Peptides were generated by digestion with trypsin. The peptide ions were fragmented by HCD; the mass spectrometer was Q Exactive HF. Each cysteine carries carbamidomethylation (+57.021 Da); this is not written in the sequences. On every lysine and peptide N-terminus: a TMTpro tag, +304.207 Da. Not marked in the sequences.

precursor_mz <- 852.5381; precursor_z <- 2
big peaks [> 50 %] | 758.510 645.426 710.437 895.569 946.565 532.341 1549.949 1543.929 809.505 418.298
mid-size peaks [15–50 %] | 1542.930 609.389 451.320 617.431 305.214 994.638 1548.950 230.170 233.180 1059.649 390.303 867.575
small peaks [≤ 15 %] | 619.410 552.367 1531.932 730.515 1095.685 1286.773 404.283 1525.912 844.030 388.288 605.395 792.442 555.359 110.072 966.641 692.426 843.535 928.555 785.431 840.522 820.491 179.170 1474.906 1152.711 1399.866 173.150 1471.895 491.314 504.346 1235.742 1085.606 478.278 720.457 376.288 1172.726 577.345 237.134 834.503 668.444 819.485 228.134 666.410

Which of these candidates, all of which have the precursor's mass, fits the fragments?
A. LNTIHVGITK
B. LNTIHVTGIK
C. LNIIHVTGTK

C: LNIIHVTGTK. Ion types: b and y; matched: 7 for A, 5 for B and 17 for C.

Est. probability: 99%
Ion assignments: 110.072 H immonium, 228.134 internal-NI, 237.134 internal-HV, 305.214 whole tag, 390.303 a1, 418.298 b1, 451.320 y1, 478.278 internal-NIIH, 504.346 a2, 532.341 b2, 552.367 y2, 609.389 y3, 617.431 a3, 645.426 b3, 692.426 y4-H2O, 710.437 y4, 730.515 a4, 758.510 b4, 809.505 y5, 843.535 prec-H2O²⁺, 844.030 prec-NH3²⁺, 867.575 a5, 895.569 b5, 928.555 y6-H2O, 946.565 y6, 966.641 a6, 994.638 b6, 1059.649 y7, 1095.685 b7, 1152.711 b8, 1172.726 y8, 1235.742 b9-H2O, 1286.773 y9